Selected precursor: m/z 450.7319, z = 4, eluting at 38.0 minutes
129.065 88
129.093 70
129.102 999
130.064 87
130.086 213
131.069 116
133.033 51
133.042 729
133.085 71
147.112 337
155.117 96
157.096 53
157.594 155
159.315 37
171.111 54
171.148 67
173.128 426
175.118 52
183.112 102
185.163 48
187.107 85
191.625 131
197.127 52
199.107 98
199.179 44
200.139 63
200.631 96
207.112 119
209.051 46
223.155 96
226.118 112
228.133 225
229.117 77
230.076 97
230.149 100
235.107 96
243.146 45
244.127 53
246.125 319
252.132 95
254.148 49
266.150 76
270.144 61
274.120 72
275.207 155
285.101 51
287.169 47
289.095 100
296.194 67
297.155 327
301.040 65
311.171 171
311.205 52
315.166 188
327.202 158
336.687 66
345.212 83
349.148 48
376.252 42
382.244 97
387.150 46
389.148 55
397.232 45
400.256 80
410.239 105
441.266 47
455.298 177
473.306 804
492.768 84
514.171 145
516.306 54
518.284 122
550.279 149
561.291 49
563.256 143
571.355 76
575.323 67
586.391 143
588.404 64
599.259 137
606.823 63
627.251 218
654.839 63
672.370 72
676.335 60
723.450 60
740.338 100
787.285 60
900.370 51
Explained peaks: {"b2": 129.065, "y1-H2O": 129.102, "y1-NH3": 130.086, "imm. C(cam)": 133.042, "y1": 147.112, "a3": 200.139, "internal-GVS-H2O": 226.118, "b3": 228.133, "internal-GVS": 244.127, "y2": 275.207, "a4": 287.169, "b4-H2O": 297.155, "b4": 315.166, "internal-PTK": 327.202, "y3": 376.252, "internal-C(cam)ID": 389.148, "b5-H2O": 410.239, "y4-H2O": 455.298, "y4": 473.306, "y8(2+)": 492.768, "internal-DNM(ox)H": 514.171, "y9-CH4SO(2+)": 518.284, "y9(2+)": 550.279, "y5": 586.391, "b11-NH3(2+)": 599.259, "y10(2+)": 606.823, "y6": 723.450}
Sequences that fit:
1. AGVSIC(cam)IDNM(ox)HIPTKK: 99%
PTMs: carbamidomethylation on C6 and oxidation on M10 | Molecular formula: C76H130N22O24S2 | Calculated monoisotopic mass: 1798.9070 Da | Mass error: -4.7 ppm | Matched intensity: 52% | Bond coverage: 12 of 15 | From protein: DNA-directed RNA polymerase subunit beta' (rpoC, A0A0K2G9J9) | Taxon: Nitrospira moscoviensis | Order not fixed by the main ion series: A1-G2, I5-C6, N9-M10

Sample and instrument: Organism: Nitrospira moscoviensis. The sample: run type: fraction series; strain: M-1; genome: NZ_CP011801.1; material: cells; medium: NOB mineral salts medium with nitrite; setting: membrane bioreactor, steady state; extract: soluble protein fraction, high pH reversed-phase fractionated; fraction: high pH fraction 6. For digestion, trypsin was used. The spectra were recorded on Q Exactive.